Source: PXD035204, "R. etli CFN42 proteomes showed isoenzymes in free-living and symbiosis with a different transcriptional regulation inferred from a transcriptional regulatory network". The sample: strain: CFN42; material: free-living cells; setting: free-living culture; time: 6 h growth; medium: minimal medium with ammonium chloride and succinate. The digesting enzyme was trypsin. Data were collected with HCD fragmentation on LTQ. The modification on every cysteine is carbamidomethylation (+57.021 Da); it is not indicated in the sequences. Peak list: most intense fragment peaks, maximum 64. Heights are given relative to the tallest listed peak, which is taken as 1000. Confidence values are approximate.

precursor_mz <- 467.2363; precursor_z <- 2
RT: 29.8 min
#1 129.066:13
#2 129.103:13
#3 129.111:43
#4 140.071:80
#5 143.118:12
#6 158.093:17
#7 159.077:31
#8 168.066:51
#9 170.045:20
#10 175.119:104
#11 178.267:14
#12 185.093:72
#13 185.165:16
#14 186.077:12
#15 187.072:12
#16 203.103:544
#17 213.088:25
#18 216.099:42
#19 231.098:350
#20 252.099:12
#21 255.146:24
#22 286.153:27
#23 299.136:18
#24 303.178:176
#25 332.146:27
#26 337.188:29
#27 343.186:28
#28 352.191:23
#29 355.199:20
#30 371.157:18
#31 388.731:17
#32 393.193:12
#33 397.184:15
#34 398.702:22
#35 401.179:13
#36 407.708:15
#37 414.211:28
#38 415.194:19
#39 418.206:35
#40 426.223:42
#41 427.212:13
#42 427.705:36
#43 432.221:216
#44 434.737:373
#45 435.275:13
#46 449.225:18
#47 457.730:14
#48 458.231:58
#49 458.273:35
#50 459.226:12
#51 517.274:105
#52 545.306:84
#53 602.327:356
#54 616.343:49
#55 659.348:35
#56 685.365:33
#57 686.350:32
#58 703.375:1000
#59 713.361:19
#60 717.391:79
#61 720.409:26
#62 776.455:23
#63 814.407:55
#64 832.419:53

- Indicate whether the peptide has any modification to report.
  No modifications to list.

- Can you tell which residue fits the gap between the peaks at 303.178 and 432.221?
  For a gap of 129.043, the match is glutamate (E), with residue mass 129.043.

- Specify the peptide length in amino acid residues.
  8 residues in total.

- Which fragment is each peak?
  * 175.119 = y(1) +R
* 303.178 = y(2) +Q
* 432.221 = y(3) +E
* 545.306 = y(4) +I
* 602.327 = y(5) +G
* 703.375 = y(6) +T
* 352.191 = y(6)²⁺
* 832.419 = y(7) +E
* 231.098 = b(2) +TE
* 332.146 = b(3) +T
* 158.093 = y(1)-NH3
* 286.153 = y(2)-NH3
* 414.211 = y(3)-H2O
* 415.194 = y(3)-NH3
* 685.365 = y(6)-H2O
* 686.350 = y(6)-NH3
* 343.186 = y(6)-H2O²⁺
* 814.407 = y(7)-H2O
* 407.708 = y(7)-H2O²⁺
* 213.088 = b(2)-H2O
* 371.157 = b(4)-H2O
* 203.103 = a(2)
* 458.231 = precursor-H2O²⁺
* 159.077 = internal TG

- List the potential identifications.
  TETGIEQR [99%]
Likely co-fragmented peptide: TNTVVQDR/2 at m/z 466.74, with b(2) 216.099, y(3) 418.206, y(4) 517.274, y(5) 616.343, y(6) 717.391